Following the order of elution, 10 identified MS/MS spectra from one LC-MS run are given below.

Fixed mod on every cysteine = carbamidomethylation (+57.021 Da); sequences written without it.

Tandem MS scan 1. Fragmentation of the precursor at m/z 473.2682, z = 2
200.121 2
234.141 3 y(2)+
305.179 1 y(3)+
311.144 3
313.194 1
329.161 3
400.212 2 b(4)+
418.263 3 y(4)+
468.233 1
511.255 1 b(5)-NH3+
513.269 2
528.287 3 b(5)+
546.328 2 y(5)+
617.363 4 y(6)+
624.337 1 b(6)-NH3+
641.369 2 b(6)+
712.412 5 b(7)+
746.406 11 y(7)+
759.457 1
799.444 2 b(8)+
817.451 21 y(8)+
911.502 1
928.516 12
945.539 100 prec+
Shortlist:
1. KAEAQLASK, probability 90%
PTMs: none | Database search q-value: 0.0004

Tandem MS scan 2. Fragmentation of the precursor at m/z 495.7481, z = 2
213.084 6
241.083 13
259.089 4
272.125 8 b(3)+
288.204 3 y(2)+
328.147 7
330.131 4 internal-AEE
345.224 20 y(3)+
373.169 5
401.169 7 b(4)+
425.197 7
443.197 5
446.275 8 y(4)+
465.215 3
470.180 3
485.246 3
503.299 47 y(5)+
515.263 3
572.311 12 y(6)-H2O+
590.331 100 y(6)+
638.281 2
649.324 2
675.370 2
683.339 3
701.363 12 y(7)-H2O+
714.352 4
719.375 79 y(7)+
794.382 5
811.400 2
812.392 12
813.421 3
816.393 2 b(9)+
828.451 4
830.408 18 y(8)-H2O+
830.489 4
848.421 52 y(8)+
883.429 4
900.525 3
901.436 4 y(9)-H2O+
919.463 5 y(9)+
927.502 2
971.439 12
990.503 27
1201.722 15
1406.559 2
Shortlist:
1. AAEESGTGIR, probability 99%
PTMs: none | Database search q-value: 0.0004 | Protein: Apoptosis-inducing factor 1, mitochondrial (aifm1.L, A0A1L8F6P6)

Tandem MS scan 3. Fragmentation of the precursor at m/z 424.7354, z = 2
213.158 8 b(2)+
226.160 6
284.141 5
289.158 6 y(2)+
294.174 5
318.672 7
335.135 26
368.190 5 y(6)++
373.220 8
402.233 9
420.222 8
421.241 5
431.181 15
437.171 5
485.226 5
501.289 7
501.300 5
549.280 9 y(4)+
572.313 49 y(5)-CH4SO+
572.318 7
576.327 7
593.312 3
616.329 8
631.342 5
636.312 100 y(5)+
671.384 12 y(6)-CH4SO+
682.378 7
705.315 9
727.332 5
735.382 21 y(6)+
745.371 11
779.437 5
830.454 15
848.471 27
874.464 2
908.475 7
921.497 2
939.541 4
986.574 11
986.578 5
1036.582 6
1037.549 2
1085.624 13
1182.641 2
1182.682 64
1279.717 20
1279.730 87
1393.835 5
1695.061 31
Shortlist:
1. IVSM(+15.99)LNR, probability 95%
PTMs: oxidation on M4 | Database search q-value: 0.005

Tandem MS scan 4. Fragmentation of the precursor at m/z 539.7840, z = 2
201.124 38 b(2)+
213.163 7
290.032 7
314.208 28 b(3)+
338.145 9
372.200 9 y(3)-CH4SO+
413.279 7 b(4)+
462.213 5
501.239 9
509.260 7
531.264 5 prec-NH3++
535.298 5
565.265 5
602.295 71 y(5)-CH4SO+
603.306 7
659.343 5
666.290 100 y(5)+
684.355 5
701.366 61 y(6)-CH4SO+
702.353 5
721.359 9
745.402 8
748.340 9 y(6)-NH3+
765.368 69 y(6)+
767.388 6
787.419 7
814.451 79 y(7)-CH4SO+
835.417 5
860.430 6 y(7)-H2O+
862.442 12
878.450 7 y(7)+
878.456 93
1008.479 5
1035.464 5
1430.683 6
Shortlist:
1. TVIVTENM(+15.99)R, probability 90%
PTMs: oxidation on M8 | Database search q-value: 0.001

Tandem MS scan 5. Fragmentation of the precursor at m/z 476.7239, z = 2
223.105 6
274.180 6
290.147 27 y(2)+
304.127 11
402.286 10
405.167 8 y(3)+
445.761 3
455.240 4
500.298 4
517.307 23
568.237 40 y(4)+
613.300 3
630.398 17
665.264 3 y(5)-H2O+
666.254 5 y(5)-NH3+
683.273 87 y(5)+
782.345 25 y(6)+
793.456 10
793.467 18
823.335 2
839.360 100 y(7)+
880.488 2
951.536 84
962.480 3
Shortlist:
1. LGVDYDDR, probability 99%
PTMs: none | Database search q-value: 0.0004

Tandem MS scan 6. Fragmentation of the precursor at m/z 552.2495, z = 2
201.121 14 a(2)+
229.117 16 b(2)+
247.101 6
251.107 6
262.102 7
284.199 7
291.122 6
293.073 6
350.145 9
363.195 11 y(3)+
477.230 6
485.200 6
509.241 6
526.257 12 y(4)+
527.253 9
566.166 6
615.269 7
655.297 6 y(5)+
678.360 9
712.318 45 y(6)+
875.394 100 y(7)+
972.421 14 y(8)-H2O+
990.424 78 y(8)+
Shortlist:
1. IDYGEYTDK, probability 99%
PTMs: none | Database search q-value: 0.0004

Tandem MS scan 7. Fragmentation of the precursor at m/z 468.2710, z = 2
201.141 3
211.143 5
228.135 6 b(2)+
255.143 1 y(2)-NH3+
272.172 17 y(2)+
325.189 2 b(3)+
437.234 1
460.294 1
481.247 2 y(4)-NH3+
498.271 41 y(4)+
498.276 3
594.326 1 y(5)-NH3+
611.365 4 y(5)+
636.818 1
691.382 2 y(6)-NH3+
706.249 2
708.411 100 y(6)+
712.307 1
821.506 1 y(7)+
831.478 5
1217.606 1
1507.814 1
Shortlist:
1. NLPLPEPR, probability 98%
PTMs: none | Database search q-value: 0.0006

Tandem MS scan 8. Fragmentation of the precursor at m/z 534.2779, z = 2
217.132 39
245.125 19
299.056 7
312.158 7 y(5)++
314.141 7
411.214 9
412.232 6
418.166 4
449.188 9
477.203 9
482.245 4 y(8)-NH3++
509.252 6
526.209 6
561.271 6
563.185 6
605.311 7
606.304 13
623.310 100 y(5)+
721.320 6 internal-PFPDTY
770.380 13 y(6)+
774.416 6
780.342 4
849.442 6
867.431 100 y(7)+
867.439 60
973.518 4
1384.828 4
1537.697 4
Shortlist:
1. SIPFPDTYK, probability 90%
PTMs: none | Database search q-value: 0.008 | Protein: Signal peptidase complex subunit 3 (spcs3.L, Q6IP12)

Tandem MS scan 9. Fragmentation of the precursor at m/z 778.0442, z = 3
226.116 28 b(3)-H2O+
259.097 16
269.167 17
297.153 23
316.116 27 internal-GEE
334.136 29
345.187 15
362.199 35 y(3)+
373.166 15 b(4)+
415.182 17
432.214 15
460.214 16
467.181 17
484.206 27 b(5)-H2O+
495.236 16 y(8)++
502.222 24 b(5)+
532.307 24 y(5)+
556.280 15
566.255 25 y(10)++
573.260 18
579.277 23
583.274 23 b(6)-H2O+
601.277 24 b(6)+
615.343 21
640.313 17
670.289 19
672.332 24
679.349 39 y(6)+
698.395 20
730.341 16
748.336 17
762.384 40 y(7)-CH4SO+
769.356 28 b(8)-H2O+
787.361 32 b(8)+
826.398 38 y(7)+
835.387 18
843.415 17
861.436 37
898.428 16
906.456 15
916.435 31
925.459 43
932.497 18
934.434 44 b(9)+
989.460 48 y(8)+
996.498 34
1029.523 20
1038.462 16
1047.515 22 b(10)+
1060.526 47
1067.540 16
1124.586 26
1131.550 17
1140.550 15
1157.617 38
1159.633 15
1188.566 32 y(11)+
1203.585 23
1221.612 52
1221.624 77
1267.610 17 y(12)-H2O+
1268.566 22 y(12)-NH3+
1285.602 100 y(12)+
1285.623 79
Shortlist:
1. SVGEEVGEFLPGAAYM(+15.99)M(+15.99)GLNTK, probability 99%
PTMs: oxidation on M16 and oxidation on M17 | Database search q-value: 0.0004

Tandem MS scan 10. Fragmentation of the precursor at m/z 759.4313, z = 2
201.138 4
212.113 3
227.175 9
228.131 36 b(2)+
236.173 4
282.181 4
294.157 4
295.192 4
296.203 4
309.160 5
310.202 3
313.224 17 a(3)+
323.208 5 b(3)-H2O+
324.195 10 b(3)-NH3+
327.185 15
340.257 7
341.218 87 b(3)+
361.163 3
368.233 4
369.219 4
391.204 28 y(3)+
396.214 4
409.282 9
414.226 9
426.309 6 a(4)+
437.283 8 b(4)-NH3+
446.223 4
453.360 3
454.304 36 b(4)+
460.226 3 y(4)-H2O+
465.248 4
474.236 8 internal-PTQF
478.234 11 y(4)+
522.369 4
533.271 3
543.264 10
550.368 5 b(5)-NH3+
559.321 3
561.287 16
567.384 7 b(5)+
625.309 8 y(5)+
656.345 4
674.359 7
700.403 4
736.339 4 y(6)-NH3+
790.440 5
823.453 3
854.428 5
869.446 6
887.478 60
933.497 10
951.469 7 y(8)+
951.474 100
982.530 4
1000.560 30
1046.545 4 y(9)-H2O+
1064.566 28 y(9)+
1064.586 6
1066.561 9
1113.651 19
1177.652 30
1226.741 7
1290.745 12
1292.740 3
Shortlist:
1. NLLLLPTQFSPM(+15.99)K, probability 99%
PTMs: oxidation on M12 | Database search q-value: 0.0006

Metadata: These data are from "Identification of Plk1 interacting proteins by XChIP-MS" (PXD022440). The sample derives from Xenopus laevis. The study asks which chromatin-bound and nuclear proteins interact with Polo-like kinase 1 during unperturbed DNA replication in Xenopus egg extracts. Sperm nuclei replicated in extract for 15 or 60 minutes were cross-linked, their chromatin was sheared, and it was immunoprecipitated with anti-Plk1 or pre-immune control serum before shotgun proteomics. Recorded for this sample: material: chromatin immunoprecipitate from sperm nuclei replicated in egg extract; extract: formaldehyde cross-linked chromatin immunoprecipitation, in-gel tryptic digest. The proteins were cleaved with trypsin. The mass spectrometer was TripleTOF 4600.